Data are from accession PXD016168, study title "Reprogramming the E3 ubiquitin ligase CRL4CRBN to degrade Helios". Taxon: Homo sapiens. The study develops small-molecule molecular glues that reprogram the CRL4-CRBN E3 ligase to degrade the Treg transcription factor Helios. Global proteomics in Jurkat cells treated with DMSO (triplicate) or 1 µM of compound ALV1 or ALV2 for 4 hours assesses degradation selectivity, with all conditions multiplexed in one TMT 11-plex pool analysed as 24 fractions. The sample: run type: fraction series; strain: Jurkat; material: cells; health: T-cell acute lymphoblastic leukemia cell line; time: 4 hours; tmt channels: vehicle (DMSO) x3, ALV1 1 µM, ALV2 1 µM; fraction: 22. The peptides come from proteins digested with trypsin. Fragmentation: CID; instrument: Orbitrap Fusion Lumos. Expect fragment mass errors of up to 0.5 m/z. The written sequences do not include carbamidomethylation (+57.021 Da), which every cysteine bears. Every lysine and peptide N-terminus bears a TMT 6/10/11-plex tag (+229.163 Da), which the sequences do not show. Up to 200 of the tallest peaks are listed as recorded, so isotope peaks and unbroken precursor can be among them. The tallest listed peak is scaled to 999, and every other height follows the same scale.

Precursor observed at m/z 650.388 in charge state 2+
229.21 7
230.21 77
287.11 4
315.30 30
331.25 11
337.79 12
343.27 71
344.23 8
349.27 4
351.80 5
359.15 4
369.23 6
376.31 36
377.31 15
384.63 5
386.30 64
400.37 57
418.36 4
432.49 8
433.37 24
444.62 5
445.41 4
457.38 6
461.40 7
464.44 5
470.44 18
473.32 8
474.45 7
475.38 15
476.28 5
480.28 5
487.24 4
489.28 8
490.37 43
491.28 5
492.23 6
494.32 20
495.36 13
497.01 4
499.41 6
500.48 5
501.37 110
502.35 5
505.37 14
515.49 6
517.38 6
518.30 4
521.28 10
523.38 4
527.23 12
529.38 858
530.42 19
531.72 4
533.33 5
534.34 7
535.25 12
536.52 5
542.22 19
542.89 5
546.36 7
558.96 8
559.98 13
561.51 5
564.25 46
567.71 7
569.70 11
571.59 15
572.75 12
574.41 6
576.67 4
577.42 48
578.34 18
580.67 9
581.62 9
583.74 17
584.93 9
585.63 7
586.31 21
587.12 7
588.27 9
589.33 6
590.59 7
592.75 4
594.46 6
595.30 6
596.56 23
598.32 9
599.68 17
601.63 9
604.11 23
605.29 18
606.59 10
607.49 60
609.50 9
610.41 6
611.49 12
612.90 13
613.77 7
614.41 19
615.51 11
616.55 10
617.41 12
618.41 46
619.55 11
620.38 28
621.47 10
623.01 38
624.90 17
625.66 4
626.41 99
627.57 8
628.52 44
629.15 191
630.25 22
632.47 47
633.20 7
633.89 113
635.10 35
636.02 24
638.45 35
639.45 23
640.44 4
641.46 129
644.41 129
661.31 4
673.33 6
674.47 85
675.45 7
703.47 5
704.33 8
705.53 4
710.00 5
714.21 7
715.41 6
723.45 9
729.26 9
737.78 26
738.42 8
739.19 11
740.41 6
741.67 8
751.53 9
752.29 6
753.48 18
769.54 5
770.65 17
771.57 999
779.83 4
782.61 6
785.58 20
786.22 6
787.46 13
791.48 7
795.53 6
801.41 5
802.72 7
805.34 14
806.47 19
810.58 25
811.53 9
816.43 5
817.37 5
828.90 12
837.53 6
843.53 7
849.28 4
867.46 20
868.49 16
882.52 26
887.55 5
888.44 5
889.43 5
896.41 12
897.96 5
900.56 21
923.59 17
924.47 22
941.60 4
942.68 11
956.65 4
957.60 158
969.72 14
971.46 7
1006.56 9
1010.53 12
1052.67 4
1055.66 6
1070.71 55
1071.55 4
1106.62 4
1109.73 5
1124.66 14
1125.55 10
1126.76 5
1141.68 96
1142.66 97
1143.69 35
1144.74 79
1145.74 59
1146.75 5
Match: LGEPPSGGK [0.99]
Calculated mass: 1298.7600 Da
Cleavages seen: 8 of 8
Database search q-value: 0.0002
From protein: Pleckstrin homology domain-containing family G member 2 (PLEKHG2, Q9H7P9)
Position in protein: 721-729
Organism: Homo sapiens
Order not shown by the fragments: none
Fragment assignments: a1 (315.30), b1 (343.27), y1 (376.31), y6++ (386.30), b2 (400.37), y2 (433.37), y3 (490.37), y3 isotope (491.28), a3 (501.37), b3 (529.38), b3 isotope (530.42), y4 (577.42), y4 isotope (578.34), b4 (626.41), b4 isotope (627.57), precursor-H2O++ (641.46), y5 (674.47), y5 isotope (675.45), y6 (771.57), b6 (810.58), b6 isotope (811.53), b7 (867.46), y7-H2O (882.52), y7 (900.56), b8 (924.47), y8 (957.60)